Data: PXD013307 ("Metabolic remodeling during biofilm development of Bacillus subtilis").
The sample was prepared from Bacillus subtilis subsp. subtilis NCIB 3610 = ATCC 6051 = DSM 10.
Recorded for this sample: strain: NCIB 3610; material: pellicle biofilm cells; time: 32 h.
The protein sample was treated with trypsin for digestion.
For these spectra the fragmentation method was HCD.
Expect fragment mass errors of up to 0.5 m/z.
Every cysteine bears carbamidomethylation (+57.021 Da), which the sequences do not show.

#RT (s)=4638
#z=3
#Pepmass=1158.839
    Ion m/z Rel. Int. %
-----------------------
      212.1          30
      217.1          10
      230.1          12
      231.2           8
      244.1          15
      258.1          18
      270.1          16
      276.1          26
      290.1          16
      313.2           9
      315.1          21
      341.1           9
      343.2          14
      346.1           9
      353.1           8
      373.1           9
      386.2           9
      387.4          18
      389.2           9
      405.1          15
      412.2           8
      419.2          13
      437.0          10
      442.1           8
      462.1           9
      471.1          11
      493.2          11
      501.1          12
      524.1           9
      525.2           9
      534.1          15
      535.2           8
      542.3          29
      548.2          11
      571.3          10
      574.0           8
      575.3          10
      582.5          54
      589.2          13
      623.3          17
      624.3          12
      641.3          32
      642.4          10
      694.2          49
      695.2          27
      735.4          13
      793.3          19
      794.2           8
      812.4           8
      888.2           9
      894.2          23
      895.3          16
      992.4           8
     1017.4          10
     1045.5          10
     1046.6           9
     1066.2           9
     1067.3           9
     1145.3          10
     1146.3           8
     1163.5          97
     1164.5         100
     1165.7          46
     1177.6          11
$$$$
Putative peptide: GTALQAVFQEMQAWADQFCEPGDTVCEEEK [strong, 90%]
Elemental formula: C148H220N38O53S3 | Monoisotopic mass: 3473.4850 Da | Taxon: Bacillus subtilis | Measured neutral mass: 3473.495 Da
Peak labels: b3 at 230.1; y2-H2O at 258.1; y2 at 276.1; a4 at 315.1; b4 at 343.2; y3 at 405.1; b5 at 471.1; b6-NH3 at 525.2; y4 at 534.1; b6 at 542.3; y10++ at 582.5; b7-H2O at 623.3; b7 at 641.3; b7 isotope at 642.4; y5 at 694.2; y5 isotope at 695.2; y6 at 793.3; y6 isotope at 794.2; y7 at 894.2; y7 isotope at 895.3; y8-NH3 at 992.4; a10 at 1017.4; b10 at 1045.5; y10 at 1163.5